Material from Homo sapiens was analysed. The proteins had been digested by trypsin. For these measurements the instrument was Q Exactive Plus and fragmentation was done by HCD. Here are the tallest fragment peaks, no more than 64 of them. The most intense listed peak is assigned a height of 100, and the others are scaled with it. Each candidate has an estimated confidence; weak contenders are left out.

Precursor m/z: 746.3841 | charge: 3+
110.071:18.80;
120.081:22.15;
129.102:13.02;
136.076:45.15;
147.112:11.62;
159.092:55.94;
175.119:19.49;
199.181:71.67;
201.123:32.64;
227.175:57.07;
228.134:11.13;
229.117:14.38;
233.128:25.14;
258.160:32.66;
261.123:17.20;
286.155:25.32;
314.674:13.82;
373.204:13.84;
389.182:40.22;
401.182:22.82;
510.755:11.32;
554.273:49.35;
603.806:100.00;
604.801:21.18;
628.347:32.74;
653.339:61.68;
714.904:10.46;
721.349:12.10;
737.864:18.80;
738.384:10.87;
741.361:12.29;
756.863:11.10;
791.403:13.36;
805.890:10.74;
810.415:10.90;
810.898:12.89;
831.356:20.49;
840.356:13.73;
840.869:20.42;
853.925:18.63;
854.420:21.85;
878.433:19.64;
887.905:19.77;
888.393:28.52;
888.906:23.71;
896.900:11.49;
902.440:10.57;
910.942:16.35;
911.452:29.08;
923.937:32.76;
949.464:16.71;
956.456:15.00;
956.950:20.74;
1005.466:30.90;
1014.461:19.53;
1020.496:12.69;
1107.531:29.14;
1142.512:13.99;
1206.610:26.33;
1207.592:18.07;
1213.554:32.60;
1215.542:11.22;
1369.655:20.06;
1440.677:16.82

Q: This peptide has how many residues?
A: Residue count: 20.

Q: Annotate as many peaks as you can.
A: 147.112 = y1, 854.420 = y7, 1014.461 = y8, 1142.512 = y9, 1213.554 = y10, 1369.655 = y12, 1440.677 = y13, 805.890 = y15(2+), 956.456 = y17(2+), 227.175 = b2, 129.102 = y1-H2O, 201.123 = y2-NH3, 199.181 = a2, 228.134 = internal-AGV, 401.182 = internal-VWD, 110.071 = imm H, 159.092 = imm W, 956.950 = y17(2+) M+1

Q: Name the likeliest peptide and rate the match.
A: {"IIVWDVAAGVAQC[+57.0215]EIQEHAK": 0.99}